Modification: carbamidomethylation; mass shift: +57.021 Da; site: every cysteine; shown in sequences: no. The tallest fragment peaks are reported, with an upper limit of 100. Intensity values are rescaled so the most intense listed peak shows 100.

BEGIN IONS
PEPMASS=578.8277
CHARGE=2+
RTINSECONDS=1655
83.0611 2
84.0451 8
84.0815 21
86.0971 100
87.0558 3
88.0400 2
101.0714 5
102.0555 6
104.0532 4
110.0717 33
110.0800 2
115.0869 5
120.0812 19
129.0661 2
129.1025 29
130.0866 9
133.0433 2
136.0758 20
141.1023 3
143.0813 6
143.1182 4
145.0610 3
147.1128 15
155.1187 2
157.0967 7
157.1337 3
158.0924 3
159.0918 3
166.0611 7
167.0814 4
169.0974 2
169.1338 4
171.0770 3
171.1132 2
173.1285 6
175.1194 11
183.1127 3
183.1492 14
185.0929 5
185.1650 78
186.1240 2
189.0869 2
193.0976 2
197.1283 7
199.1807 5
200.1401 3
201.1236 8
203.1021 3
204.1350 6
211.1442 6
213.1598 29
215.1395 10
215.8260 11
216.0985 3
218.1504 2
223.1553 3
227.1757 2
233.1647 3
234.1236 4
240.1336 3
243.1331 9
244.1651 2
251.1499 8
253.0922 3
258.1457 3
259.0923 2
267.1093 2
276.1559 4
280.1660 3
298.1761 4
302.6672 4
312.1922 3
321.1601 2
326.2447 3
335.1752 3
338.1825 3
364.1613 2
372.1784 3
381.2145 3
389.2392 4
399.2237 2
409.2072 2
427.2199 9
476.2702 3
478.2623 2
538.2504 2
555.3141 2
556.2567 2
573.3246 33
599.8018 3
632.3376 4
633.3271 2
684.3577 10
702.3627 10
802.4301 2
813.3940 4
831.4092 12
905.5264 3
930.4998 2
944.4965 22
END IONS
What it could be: {"VILEEPSLEK": "99%"}
Molecular formula: C52H89N11O18
Calculated monoisotopic mass: 1155.6387 Da
Intensity explained: 62%
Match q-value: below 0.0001
Source protein: Fimbrin (EmuJ_000786800, A0A068Y664)
Protein positions: 314-323
Protein's organism: Echinococcus multilocularis
Neutral mass: 1155.641 Da
Stretches of unproven order: V1-I2
Matched peaks:
immonium L/I 86.0971
a2 185.1650
y5 573.3246
y1-H2O 129.1025
b2 213.1598
y8 944.4965
immonium K-NH3 84.0815
y1 147.1128
y7 831.4092
y6-H2O 684.3577
internal-LE-CO 215.1395
y6 702.3627
internal-LE 243.1331
internal-EPSL 427.2199
y1-NH3 130.0866
immonium E-H2O 84.0451
internal-SL 201.1236
internal-PS-CO 157.0967
internal-SL-CO 173.1285
immonium E 102.0555
internal-IL-CO 199.1807
internal-PS 185.0929
y7-H2O 813.3940
internal-PSL 298.1761
y3 389.2392
y2 276.1559
internal-PS-H2O 167.0814
internal-PSL-H2O 280.1660
internal-LEE 372.1784
y2-H2O 258.1457
internal-SL-H2O 183.1127
y4 476.2702
b3 326.2447
internal-IL 227.1757
y5-H2O 555.3141
internal-EE 259.0923

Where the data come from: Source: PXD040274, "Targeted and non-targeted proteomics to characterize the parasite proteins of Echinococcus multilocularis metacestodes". The biological source of the sample is Echinococcus multilocularis. Recorded for this sample: material: metacestode vesicle tissue; method: nanoLC C18, Q Exactive, data-dependent label-free. Digestion protease: trypsin. Fragmentation: HCD.